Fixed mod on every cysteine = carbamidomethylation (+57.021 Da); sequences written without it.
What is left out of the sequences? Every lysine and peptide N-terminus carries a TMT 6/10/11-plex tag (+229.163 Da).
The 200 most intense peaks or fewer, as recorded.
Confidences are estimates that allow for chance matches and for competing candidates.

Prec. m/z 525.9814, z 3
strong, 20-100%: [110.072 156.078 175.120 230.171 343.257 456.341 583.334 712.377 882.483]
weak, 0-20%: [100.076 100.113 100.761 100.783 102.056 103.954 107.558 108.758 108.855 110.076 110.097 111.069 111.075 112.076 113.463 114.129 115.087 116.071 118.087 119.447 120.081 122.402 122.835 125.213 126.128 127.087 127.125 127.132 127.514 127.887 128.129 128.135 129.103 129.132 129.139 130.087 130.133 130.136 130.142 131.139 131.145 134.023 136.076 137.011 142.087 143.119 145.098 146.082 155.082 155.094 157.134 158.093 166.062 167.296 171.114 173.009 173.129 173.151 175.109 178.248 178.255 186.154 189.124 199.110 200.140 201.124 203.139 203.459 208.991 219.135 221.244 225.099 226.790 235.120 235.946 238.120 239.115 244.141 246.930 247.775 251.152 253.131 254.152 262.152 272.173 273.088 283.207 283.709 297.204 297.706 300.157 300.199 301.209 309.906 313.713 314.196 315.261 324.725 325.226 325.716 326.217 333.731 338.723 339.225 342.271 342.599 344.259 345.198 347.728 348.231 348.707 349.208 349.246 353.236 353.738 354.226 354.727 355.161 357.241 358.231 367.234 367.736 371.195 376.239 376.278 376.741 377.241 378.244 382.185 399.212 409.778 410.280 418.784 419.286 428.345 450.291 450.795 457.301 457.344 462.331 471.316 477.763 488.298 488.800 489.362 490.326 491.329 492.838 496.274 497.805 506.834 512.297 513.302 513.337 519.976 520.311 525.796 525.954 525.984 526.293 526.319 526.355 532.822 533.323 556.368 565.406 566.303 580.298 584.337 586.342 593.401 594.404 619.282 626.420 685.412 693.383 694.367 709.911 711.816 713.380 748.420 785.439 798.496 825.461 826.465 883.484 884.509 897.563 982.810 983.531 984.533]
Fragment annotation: 175.120 = y1 +R, 262.152 = y2 +S, 399.212 = y3 +H, 512.297 = y4 +I, 583.334 = y5 +A, 712.377 = y6 +E, 825.461 = y7 +I, 882.483 = y8 +G, 983.531 = y9 +T, 343.257 = b1 +I, 456.341 = b2 +L, 593.401 = b3 +H, 297.204 = b3++, 347.728 = b4++ +T, 376.239 = b5++ +G, 532.822 = b8++ +IEA, 158.093 = y1-NH3, 244.141 = y2-H2O, 382.185 = y3-NH3, 566.303 = y5-NH3, 694.367 = y6-H2O, 338.723 = b4-H2O++, 367.234 = b5-H2O++, 488.298 = b7-H2O++, 315.261 = a1, 428.345 = a2, 565.406 = a3, 519.976 = p-H2O+++, 525.984 = p+++, 143.119 = internal GI-CO, 171.114 = internal GI, 225.099 = internal HS, 239.115 = internal HT, 251.152 = internal LH, 300.157 = internal GIE, 371.195 = internal GIEA, 102.056 = imm(E), 110.072 = imm(H), 230.171 = tag ion, 126.128 = reporter, 127.125 = reporter, 127.132 = reporter, 128.129 = reporter, 128.135 = reporter, 129.132 = reporter, 129.139 = reporter, 130.133 = reporter, 130.136 = reporter, 130.142 = reporter, 131.139 = reporter, 131.145 = reporter, 297.706 = b3++ M+1, 339.225 = b4-H2O++ M+1, 344.259 = b1 M+1, 348.231 = b4++ M+1, 367.736 = b5-H2O++ M+1, 376.741 = b5++ M+1, 457.344 = b2 M+1, 488.800 = b7-H2O++ M+1, 513.302 = y4 M+1, 533.323 = b8++ M+1, 584.337 = y5 M+1, 594.404 = b3 M+1, 713.380 = y6 M+1, 826.465 = y7 M+1, 883.484 = y8 M+1, 984.533 = y9 M+1
Hits:
1) ILHTGIEAIHSR, 99%
PTMs: only the fixed ones | Chemical formula: C67[13C]4H119N20[15N]O19 | Monoisotopic mass: 1574.9096 Da | Mass error: +8.1 ppm | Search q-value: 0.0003 | Precursor neutral mass: 1574.922 Da | Order taken from the database: none

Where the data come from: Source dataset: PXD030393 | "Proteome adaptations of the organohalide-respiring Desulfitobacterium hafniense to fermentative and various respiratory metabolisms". Origin (species): Desulfitobacterium hafniense DCB-2. Experimental condition: strain: DCB-2; material: cells; extract: OFF-Gel peptide fraction; fraction: 10. Proteins were proteolysed with trypsin. Spectra were acquired by HCD fragmentation; the instrument was Orbitrap Fusion Lumos.